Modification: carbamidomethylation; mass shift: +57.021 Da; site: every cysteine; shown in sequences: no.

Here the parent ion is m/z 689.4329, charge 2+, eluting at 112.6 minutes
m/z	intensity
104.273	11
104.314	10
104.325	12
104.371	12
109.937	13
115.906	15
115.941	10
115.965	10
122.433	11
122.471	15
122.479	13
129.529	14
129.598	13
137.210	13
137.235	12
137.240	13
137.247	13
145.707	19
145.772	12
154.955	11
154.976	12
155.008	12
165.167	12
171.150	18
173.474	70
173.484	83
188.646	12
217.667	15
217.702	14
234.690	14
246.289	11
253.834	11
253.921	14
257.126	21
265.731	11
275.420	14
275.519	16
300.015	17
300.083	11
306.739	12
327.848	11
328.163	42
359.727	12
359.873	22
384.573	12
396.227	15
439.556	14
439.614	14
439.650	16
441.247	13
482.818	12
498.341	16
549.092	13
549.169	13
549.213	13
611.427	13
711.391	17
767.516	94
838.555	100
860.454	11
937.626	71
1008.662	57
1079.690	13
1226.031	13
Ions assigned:
y(4) 498.341
y(5) +I 611.427
y(7) +GV 767.516
y(8) +A 838.555
y(9) +V 937.626
y(10) +A 1008.662
y(11) +A 1079.690
b(6) 441.247
int(GGAA) 257.126
What it could be:
* IGGAAAVAGVIPLLR | very high
Elemental formula: C63H112N18O16
Precursor mass error: +0.6 ppm
Explained intensity: 31%
Bond coverage: 7 of 14
Source protein: PBS lyase HEAT domain protein repeat-containing protein (DVU_2077, Q72AC0)
Order not shown by the fragments: I1-A4, G9-V10, P12-R15

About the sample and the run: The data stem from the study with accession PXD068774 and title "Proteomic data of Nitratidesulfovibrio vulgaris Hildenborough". Sample: Nitratidesulfovibrio vulgaris str. Hildenborough. The study examines how the sulfonamide antibiotic sulfamethoxazole (SMX) affects the physiology and proteome of the sulfate-reducing bacterium Nitratidesulfovibrio vulgaris Hildenborough, which transforms SMX anaerobically. Triplicate cultures grown on hydrogen plus acetate with sulfate, with or without 100 µM SMX, and SMX cultures grown with lactate and sulfate were harvested in stationary phase for label-free shotgun proteomics. The sample: strain: Hildenborough DSM 644; material: whole cell pellet; treatment: no sulfamethoxazole; dose: 0 µM; medium: hydrogen, acetate, sulfate; time: day 31, late stationary phase; extract: tryptic digest of crude extract. The protease here was trypsin. The peptide ions were fragmented by HCD; the mass spectrometer was Orbitrap Fusion.